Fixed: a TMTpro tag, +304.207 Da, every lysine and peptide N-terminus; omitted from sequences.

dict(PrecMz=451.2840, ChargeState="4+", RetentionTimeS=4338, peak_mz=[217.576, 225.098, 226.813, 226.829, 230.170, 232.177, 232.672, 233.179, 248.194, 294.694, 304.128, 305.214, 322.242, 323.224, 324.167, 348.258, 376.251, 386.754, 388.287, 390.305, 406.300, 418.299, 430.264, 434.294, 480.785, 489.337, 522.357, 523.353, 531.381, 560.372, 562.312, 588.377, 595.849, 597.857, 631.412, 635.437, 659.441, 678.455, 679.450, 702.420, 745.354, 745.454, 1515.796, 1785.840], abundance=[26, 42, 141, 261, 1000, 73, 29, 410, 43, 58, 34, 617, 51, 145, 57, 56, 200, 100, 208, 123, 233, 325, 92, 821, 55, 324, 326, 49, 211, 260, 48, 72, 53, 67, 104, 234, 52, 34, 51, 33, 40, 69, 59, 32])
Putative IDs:
- ALAANVVSHLAK, probability 99%
PTMs: only the fixed ones; Chemical formula: C69[13C]14H142N18[15N]4O21; Theoretical neutral mass: 1801.1071 Da; Precursor error: -0.1 ppm; Backbone bonds with an ion: 9 of 11; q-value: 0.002; Source protein: Elongation factor Ts (tsf, P61331); Taxon: Bdellovibrio bacteriovorus; Precursor neutral mass: 1801.107 Da; Residues the ladder does not order: A11-K12
Annotated peaks: 522.357: y2, 635.437: y3, 386.754: y4++, 430.264: y5++, 376.251: b1, 489.337: b2, 560.372: b3, 631.412: b4, 745.454: b5, 434.294: y1-NH3, 348.258: a1, 324.167: int(VSH), 305.214: whole tag

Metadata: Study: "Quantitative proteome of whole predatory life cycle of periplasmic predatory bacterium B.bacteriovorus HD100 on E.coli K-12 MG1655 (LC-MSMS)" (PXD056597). In terms of species, the sample is from Bdellovibrio bacteriovorus HD100. Experimental condition: strain: HD100 and K-12 MG1655; material: cell pellet; genotype: wild type; medium: Ca/HEPES buffer. Digestion enzyme: trypsin. Recorded on Orbitrap Fusion Lumos.